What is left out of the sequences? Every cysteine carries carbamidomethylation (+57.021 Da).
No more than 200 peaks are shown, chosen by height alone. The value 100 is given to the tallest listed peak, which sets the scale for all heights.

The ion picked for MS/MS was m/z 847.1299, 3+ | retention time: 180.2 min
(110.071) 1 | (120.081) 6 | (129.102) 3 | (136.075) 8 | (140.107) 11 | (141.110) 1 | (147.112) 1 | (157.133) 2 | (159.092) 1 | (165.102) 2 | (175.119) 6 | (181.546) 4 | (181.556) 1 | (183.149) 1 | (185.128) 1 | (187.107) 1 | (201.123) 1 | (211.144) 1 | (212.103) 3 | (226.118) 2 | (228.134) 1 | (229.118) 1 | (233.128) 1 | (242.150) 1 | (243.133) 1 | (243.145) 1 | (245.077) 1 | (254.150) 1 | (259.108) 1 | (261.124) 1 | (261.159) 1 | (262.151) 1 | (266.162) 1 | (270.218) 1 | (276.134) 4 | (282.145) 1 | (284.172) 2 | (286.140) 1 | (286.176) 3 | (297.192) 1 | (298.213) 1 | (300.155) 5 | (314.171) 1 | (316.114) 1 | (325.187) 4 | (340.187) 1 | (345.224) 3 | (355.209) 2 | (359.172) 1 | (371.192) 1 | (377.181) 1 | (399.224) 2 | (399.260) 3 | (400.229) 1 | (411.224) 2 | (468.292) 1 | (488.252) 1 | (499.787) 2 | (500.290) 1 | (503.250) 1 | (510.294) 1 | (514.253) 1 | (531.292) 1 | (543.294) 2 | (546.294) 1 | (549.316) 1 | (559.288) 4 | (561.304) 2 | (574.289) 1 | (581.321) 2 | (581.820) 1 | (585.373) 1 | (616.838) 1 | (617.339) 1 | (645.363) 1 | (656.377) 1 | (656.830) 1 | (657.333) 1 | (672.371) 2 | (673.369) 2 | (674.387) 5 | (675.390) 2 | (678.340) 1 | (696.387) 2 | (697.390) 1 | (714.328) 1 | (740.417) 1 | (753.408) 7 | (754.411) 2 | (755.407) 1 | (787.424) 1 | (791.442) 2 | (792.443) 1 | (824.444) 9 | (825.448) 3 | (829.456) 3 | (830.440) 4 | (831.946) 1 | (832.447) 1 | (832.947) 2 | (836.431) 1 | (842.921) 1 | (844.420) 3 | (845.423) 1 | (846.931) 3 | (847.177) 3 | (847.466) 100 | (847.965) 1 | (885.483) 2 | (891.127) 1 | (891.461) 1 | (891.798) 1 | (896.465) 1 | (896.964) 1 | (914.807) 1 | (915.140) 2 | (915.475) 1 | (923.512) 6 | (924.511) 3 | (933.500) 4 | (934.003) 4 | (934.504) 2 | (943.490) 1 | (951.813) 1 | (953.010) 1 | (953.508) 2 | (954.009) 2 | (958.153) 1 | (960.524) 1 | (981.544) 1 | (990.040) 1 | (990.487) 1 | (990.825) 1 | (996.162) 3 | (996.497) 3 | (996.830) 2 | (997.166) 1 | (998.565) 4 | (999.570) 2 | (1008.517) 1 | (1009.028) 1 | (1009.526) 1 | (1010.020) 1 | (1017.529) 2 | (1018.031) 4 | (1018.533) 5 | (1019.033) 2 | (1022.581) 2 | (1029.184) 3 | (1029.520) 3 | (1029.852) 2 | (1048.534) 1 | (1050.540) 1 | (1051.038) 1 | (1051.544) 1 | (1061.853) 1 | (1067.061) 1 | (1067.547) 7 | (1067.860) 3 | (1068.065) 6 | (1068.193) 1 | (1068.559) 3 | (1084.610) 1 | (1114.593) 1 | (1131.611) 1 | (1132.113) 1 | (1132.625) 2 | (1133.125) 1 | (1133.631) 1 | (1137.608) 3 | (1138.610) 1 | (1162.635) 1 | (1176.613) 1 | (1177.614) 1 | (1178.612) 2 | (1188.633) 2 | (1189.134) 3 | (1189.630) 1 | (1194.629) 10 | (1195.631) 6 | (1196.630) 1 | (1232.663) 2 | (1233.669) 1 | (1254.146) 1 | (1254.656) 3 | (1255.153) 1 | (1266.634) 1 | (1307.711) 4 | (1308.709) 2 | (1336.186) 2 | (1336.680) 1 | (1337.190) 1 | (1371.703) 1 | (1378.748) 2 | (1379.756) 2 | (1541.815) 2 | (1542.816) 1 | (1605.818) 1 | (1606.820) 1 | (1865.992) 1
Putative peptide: FQTK(+56.03)IPNIYAIGDVVAGPMLAHK, probability 0.80
Assigned peaks:
147.11  y1+
284.17  y2+
355.21  y3+
468.29  y4+
696.39  y6+
753.41  y7+
824.44  y8+
923.51  y9+
1022.58  y10+
1137.61  y11+
1194.63  y12+
1307.71  y13+
1378.75  y14+
1541.82  y15+
1865.99  y18+
933.50  y18++
990.04  y19++
276.13  b2+
377.18  b3+
561.30  b4+
674.39  b5+
885.48  b7+
998.57  b8+
499.79  b8++
581.32  b9++
1232.66  b10+
616.84  b10++
129.10  y1-H2O+
266.16  y2-H2O+
340.19  y6-NH3++
1176.61  y12-H2O+
259.11  b2-NH3+
359.17  b3-H2O+
543.29  b4-H2O+
656.38  b5-H2O+
981.54  b8-NH3+
1188.63  b22-NH3++
157.13  internal AI-CO
183.15  internal IP-CO
185.13  internal AI
211.14  internal IP
212.10  internal PN
226.12  internal AGP
228.13  internal NI
242.15  internal AIG
270.22  internal K(+56.03)I-CO
286.14  internal IGD
286.18  internal TK(+56.03)
298.21  internal K(+56.03)I
314.17  internal DVV
325.19  internal IPN
371.19  internal GDVV
399.26  internal TK(+56.03)I
488.25  internal PNIY
559.29  internal PNIYA
672.37  internal PNIYAI
110.07  imm(H)
120.08  imm(F)
136.08  imm(Y)
500.29  b8++ M+1
581.82  b9++ M+1
617.34  b10++ M+1
675.39  b5+ M+1
697.39  y6+ M+1
754.41  y7+ M+1
755.41  y7+ M+2
825.45  y8+ M+1
924.51  y9+ M+1
934.00  y18++ M+1
934.50  y18++ M+2
999.57  b8+ M+1
1138.61  y11+ M+1
1177.61  y12-H2O+ M+1
1189.13  b22-NH3++ M+1
1189.63  b22-NH3++ M+2
1195.63  y12+ M+1
1196.63  y12+ M+2
1233.67  b10+ M+1
1308.71  y13+ M+1
1379.76  y14+ M+1
1542.82  y15+ M+1

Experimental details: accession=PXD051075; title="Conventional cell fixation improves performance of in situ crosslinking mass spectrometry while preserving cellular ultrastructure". Species listed for the study: Escherichia coli and Homo sapiens. Proteins were digested with trypsin. MS2 spectra: HCD, acquired on Orbitrap Eclipse.